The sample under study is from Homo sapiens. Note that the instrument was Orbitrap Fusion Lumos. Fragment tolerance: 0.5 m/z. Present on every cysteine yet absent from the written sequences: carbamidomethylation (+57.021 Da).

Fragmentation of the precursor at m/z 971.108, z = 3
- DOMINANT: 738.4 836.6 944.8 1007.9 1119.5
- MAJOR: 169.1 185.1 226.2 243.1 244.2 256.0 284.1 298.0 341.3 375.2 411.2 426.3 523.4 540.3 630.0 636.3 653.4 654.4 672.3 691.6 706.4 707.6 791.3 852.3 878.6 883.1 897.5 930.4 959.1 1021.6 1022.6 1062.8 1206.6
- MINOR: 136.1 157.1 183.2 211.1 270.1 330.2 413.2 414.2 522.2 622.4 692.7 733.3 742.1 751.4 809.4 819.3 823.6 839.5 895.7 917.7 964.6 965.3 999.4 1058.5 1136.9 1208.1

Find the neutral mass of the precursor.
M = (m/z − 1.00728) × 3 = 2910.302 Da.

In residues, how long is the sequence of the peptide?
Residues: 27.

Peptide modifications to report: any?
The answer is yes: phosphorylation on S25.

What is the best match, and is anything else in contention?
DSATPLSPQPPSEEPATSPWPAEQS(ph)PK
Probability: 99%

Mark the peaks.
185.1: b2-18; 226.2: y2-18; 244.2: y2; 375.2: b4; 411.2: y3; 522.2: y4-17; 672.3: b7; 738.4: y13(2+) or y7-98; 751.4: b8-18; 836.6: y7; 897.5: b9; 959.1: y18-98(2+); 965.3: prec-18(3+); 1007.9: y18(2+); 1021.6: y9-98; 1119.5: y9; 1206.6: y10

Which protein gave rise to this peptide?
Signal peptide peptidase-like 2B (SPPL2B, Q8TCT7), residues 526 to 552.